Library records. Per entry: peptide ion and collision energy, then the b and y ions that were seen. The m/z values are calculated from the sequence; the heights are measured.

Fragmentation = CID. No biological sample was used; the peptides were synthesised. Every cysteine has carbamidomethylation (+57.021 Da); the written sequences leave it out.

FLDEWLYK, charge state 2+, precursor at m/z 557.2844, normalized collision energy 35
- 261.160 [230] b2
- 310.176 [80] y2
- 376.187 [70] b3
- 423.260 [60] y3
- 483.750 [200] y7++
- 505.229 [110] b4
- 609.340 [70] y4
- 691.309 [30] b5
- 738.382 [80] y5
- 804.393 [60] b6
- 853.409 [999] y6
- 966.493 [70] y7
- 967.456 [70] b7

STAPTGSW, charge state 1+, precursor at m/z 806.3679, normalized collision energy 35
- 458.225 [10] b5
- 515.246 [50] b6
- 547.251 [999] y5
- 602.278 [130] b7
- 618.288 [250] y6

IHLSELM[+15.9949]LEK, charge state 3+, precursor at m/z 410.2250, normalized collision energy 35
- 147.113 [80] y1
- 251.150 [40] b2
- 268.641 [140] y4++
- 276.155 [90] y2
- 290.658 [80] b5++
- 325.183 [230] y5++
- 347.200 [250] b6++
- 364.234 [70] b3
- 389.239 [999] y3
- 389.704 [110] y6++
- 420.718 [180] b7++
- 433.220 [40] y7++
- 451.266 [30] b4
- 477.260 [100] b8++
- 489.762 [30] y8++
- 536.275 [569] y4
- 541.781 [320] b9++
- 558.292 [30] y9++
- 580.309 [330] b5
- 649.359 [80] y5
- 693.393 [100] b6
- 840.428 [40] b7

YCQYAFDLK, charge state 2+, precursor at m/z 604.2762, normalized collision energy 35
- 260.197 [150] y2
- 261.650 [20] y4++
- 324.101 [420] b2
- 375.224 [120] y3
- 452.160 [130] b3
- 522.292 [350] y4
- 593.329 [200] y5
- 615.223 [50] b4
- 686.260 [90] b5
- 756.393 [470] y6
- 833.329 [80] b6
- 884.451 [999] y7
- 948.356 [200] b7
- 1044.482 [80] y8
- 1061.440 [60] b8

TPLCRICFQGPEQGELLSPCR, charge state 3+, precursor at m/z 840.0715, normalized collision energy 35
- 312.192 [20] b3
- 335.150 [20] y2
- 371.207 [10] b6++
- 432.202 [480] y3
- 451.223 [20] b7++
- 466.237 [20] y8++
- 472.222 [30] b4
- 519.234 [999] y4
- 524.757 [40] b8++
- 530.266 [30] y9++
- 588.786 [80] b9++
- 594.788 [20] y10++
- 617.297 [80] b10++
- 628.324 [80] b5
- 632.318 [539] y5
- 643.314 [220] y11++
- 665.823 [30] b11++
- 671.825 [160] y12++
- 730.345 [190] b12++
- 735.854 [80] y13++
- 741.408 [180] b6
- 745.403 [360] y6
- 794.374 [460] b13++
- 809.388 [210] y14++
- 822.885 [250] b14++
- 874.445 [170] y7
- 887.406 [360] b15++
- 889.403 [80] y15++
- 901.438 [170] b7
- 931.467 [549] y8
- 943.948 [480] b16++
- 1000.490 [759] b17++
- 1023.996 [110] y17++
- 1044.006 [460] b18++
- 1048.507 [160] b8
- 1059.525 [160] y9
- 1092.532 [20] b19++
- 1104.011 [170] y18++
- 1160.553 [140] y19++
- 1172.548 [70] b20++
- 1176.565 [380] b9
- 1188.568 [30] y10
- 1209.080 [10] y20++
- 1233.587 [180] b10
- 1285.620 [100] y11
- 1342.642 [180] y12
- 1459.682 [40] b12
- 1470.701 [20] y13

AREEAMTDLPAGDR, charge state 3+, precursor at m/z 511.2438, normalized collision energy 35
- 175.119 [140] y1
- 228.146 [20] b2
- 243.619 [20] b4++
- 258.132 [999] y5++
- 290.146 [20] y2
- 314.674 [100] y6++
- 344.658 [40] b6++
- 347.167 [190] y3
- 357.188 [20] b3
- 372.188 [30] y7++
- 395.182 [90] b7++
- 418.204 [270] y4
- 422.712 [130] y8++
- 452.695 [320] b8++
- 486.231 [160] b4
- 488.232 [40] y9++
- 515.257 [200] y5
- 557.268 [170] b5
- 593.282 [180] b11++
- 621.793 [20] b12++
- 628.341 [110] y6
- 652.793 [10] y12++
- 679.306 [30] b13++
- 688.308 [130] b6
- 743.368 [100] y7
- 789.356 [50] b7
- 844.416 [40] y8
- 904.383 [290] b8
- 1017.467 [310] b9

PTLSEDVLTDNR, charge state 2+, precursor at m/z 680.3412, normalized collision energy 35
- 199.108 [20] b2
- 289.162 [649] y2
- 312.192 [100] b3
- 399.224 [180] b4
- 404.189 [210] y3
- 481.233 [40] y8++
- 505.237 [799] y4
- 524.749 [40] y9++
- 528.266 [160] b5
- 581.291 [180] y10++
- 618.321 [999] y5
- 631.815 [400] y11++
- 643.293 [569] b6
- 717.389 [609] y6
- 742.362 [320] b7
- 832.416 [659] y7
- 855.446 [310] b8
- 956.494 [100] b9
- 961.458 [410] y8
- 1048.491 [939] y9
- 1071.520 [480] b10
- 1161.575 [779] y10
- 1185.563 [20] b11
- 1262.622 [110] y11

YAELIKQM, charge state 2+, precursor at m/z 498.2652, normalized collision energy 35
- 150.058 [77] y1
- 235.108 [679] b2
- 260.152 [179] y4++
- 278.117 [243] y2
- 364.150 [525] b3
- 381.215 [90] y6++
- 406.212 [909] y3
- 416.733 [26] y7++
- 423.740 [282] b7++
- 477.234 [756] b4
- 519.296 [807] y4
- 590.318 [730] b5
- 632.380 [628] y5
- 718.413 [218] b6
- 761.423 [999] y6
- 832.460 [77] y7
- 846.472 [563] b7